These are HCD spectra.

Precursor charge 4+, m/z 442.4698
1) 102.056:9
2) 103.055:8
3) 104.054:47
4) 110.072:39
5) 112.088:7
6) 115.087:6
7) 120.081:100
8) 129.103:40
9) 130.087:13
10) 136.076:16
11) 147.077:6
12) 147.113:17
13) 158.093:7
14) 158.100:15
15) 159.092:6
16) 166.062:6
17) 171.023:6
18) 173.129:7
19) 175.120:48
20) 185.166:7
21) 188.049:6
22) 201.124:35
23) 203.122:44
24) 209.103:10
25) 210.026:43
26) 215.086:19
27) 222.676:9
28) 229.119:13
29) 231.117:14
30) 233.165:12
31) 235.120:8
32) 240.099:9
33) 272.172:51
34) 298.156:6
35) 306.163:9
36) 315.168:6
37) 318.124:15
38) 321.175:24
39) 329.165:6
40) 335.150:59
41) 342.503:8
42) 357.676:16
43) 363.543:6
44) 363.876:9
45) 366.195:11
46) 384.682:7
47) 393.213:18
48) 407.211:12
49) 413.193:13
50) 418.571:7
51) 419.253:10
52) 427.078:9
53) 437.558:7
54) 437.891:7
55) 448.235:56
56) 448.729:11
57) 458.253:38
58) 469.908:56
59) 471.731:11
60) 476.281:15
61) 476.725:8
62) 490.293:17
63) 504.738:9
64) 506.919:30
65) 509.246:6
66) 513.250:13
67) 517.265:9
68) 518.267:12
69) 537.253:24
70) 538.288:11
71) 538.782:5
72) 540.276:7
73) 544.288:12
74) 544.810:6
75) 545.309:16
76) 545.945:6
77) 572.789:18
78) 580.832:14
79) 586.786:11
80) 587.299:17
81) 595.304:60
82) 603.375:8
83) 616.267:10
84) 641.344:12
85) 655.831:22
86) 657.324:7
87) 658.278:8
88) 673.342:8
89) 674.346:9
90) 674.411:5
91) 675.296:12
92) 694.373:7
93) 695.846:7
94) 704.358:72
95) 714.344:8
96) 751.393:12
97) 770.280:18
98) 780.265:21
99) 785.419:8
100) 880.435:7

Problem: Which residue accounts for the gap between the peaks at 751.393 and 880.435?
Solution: A gap of 129.042 fits glutamate (E), residue mass 129.043.

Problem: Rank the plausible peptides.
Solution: MVEPHRHEGVFIC(+57.02)R (firm)

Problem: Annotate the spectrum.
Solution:
- 102.056: imm E
- 104.054: imm M
- 110.072: imm H
- 112.088: imm R-NH3
- 120.081: imm F
- 158.093: y1-NH3
- 175.120: y1
- 201.124: VE-CO internal
- 203.122: a2
- 229.119: VE internal
- 231.117: b2
- 235.120: PH internal
- 298.156: y4++
- 318.124: y2-NH3
- 335.150: y2
- 437.558: y10+++
- 437.891: y10+++ isotope
- 448.235: y3
- 469.908: y11+++
- 509.246: y8++
- 537.253: b9++
- 545.945: y13+++
- 586.786: b10++
- 587.299: y9++
- 595.304: y4
- 655.831: y10++
- 657.324: PHRHE internal
- 694.373: y5
- 695.846: y11-NH3++
- 704.358: y11++
- 714.344: PHRHEG internal
- 751.393: y6
- 880.435: y7

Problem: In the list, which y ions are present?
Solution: y1, y2, y3, y4, y5, y6, y7, y8, y9, y10, y11 and y13.

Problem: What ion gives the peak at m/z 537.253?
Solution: m/z 537.253 is labelled b9++, which refers to the first 9 residues (MVEPHRHEG), charge 2+.

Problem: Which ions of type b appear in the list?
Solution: b2, b9 and b10.